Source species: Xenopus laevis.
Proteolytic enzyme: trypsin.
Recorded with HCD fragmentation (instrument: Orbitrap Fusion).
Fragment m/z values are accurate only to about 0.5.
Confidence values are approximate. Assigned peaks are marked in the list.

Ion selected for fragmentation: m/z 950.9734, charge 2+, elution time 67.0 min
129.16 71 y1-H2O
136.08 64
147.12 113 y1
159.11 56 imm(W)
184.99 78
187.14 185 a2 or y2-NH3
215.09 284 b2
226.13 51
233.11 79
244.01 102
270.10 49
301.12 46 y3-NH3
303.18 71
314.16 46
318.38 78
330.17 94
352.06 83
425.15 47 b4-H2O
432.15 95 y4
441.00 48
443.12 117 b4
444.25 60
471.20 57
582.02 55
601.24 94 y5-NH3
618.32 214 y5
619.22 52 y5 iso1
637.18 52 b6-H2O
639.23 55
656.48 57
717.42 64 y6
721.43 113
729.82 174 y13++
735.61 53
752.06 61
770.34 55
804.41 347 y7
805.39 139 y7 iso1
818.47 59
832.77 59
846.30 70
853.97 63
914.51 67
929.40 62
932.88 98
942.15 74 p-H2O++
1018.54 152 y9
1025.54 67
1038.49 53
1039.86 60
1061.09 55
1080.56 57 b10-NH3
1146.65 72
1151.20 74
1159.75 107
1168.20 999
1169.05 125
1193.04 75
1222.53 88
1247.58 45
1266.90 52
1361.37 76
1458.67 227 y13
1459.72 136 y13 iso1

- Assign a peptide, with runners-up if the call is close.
  ITIDPDNNTISVWNNGK
ID confidence: firm, 99%

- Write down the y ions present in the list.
  y1, y4, y5, y6, y7, y9 and y13.

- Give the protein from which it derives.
  DNA topoisomerase 2 (top2a.L, Q6INT0), residues 105 to 121 (not unique: other genes encoding it, 1).

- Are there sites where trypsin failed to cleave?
  None.